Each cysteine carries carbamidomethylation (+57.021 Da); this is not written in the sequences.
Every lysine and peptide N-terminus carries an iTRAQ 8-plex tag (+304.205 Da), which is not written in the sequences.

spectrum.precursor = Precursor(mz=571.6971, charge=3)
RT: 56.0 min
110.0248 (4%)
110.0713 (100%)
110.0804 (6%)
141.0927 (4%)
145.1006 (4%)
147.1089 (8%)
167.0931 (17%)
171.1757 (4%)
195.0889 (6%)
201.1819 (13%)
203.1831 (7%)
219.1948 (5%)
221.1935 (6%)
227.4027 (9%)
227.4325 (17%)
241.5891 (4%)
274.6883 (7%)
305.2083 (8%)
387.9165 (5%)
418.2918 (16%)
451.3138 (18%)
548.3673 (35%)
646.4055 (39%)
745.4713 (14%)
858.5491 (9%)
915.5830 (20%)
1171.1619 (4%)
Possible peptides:
1. ILDVLGHIPK (0.99)
PTMs: only the fixed ones; Monoisotopic mass: 1712.0810 Da; Error: -6.7 ppm; Intensity explained: 69%; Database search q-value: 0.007
What each peak is: y1 +K 451.3138, y2 +P 548.3673, y2++ 274.6883, b1 +I 418.2918, b3 +LD 646.4055, b4 +V 745.4713, b5 +L 858.5491, b6 +G 915.5830, immonium H 110.0713, tag ion 305.2083

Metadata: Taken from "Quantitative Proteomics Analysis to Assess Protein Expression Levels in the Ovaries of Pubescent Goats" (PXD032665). Derived from Capra hircus. Sample details: strain: Anhui white goat; material: ovary; itraq mix: prepubertal and pubertal ovaries. Proteins were cut into peptides with trypsin. The mass spectrometer was Q Exactive HF.